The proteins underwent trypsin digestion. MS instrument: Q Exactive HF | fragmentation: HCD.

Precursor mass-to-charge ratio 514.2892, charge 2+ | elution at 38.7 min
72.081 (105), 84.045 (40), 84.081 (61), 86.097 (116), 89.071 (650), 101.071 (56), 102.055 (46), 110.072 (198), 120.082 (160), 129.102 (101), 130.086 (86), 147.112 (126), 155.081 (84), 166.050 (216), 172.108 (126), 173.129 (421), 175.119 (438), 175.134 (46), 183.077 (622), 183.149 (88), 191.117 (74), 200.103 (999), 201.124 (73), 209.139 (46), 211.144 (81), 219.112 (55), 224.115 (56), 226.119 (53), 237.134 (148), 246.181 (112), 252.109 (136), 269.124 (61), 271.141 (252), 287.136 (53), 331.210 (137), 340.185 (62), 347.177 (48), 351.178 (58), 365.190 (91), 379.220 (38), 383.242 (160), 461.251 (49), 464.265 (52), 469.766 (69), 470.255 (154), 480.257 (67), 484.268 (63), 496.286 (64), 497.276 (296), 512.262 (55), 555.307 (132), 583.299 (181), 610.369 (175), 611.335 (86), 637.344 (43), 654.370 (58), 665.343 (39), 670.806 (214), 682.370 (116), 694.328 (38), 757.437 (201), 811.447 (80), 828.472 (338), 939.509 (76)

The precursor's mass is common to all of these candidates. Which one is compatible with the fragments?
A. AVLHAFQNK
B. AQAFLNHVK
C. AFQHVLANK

B, that is, AQAFLNHVK. b and y ions with a match: 1 for A, 10 for B and 4 for C.

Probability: 0.99
Peaks accounted for: V immonium 72.081; Q-NH3 immonium 84.045; K-NH3 immonium 84.081; L/I immonium 86.097; Q immonium 101.071; H immonium 110.072; F immonium 120.082; y1-H2O 129.102; y1-NH3 130.086; y1 147.112; a2 172.108; b2-NH3 183.077; int(AF-CO) 191.117; b2 200.103; int(HV-CO) 209.139; int(AF) 219.112; int(NH-CO) 224.115; int(HV) 237.134; y2 246.181; int(NH) 252.109; b3 271.141; int(NHV) 351.178; int(LNH) 365.190; y6(2+) 379.220; y3 383.242; int(LNHV) 464.265; y8-NH3(2+) 470.255; y4-NH3 480.257; y4 497.276; int(FLNH) 512.262; y5 610.369; y6 757.437; y7-NH3 811.447; y7 828.472; y8-NH3 939.509